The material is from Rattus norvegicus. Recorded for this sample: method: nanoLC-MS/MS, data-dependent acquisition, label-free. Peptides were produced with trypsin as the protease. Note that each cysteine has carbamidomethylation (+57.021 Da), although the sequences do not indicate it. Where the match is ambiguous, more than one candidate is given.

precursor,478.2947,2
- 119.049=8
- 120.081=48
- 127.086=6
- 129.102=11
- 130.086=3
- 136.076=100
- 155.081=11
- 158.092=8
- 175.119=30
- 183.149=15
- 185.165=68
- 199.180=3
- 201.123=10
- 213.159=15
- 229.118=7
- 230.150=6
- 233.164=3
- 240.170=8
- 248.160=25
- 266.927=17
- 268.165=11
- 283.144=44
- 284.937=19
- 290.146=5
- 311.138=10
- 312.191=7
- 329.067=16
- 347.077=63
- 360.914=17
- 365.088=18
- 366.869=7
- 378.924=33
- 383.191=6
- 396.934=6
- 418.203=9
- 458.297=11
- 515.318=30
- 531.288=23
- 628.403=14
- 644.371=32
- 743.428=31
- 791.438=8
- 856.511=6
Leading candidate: VLDIGPITK
Chance of being right: 99%
Molecular formula: C44H78N10O13; Precursor mass error: -0.1 ppm; Explained intensity: 30%; Backbone bonds with an ion: 6 of 8; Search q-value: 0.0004; Measured neutral mass: 954.575 Da
Marked peaks:
  185.165 a2
  743.428 y7
  515.318 y5
  248.160 y2
  213.159 b2
  628.403 y6
  458.297 y4
  129.102 y1-18
  268.165 int(IGP)
  312.191 int(PIT)
  856.511 y8
  230.150 y2-18
  383.191 int(DIGP)
  130.086 y1-17